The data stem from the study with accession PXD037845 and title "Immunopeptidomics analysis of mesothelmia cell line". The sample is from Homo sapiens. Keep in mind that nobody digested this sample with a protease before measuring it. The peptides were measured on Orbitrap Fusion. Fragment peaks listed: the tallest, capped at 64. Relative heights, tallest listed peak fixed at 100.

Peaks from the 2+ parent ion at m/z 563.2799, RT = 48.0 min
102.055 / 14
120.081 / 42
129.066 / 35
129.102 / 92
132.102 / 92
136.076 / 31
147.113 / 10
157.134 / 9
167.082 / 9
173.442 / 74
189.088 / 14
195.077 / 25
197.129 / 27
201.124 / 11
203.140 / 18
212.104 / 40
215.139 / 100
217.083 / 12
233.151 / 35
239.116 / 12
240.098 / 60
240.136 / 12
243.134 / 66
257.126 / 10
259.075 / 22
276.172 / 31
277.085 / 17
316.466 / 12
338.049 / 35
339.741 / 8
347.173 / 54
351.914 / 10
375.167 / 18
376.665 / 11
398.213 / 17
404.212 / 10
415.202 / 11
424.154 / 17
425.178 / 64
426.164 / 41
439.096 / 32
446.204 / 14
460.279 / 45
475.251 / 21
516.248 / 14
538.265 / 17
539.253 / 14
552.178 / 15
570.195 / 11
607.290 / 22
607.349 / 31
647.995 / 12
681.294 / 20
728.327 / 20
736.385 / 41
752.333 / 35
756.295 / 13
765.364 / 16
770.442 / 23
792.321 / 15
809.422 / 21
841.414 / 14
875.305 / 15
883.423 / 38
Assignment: LEM[Oxidation]EFKEAI (0.99)
PTMs: oxidation on M3 | Calculated mass: 1124.5424 Da | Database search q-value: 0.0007 | Protein: Zinc finger protein 638 (ZNF638, Q14966) | Position in protein: 717-725 | Protein's organism: Homo sapiens | Observed mass: 1124.545 Da | Stretches of unproven order: L1-E2, K6-E7
Interpreted peaks: 132.102 = y(1) | 203.140 = y(2) | 460.279 = y(4) | 607.349 = y(5) | 736.385 = y(6) | 883.423 = y(7) | 243.134 = b(2) | 215.139 = a(2) | 424.154 = internal-M[Oxidation]EF | 102.055 = E immonium | 120.081 = F immonium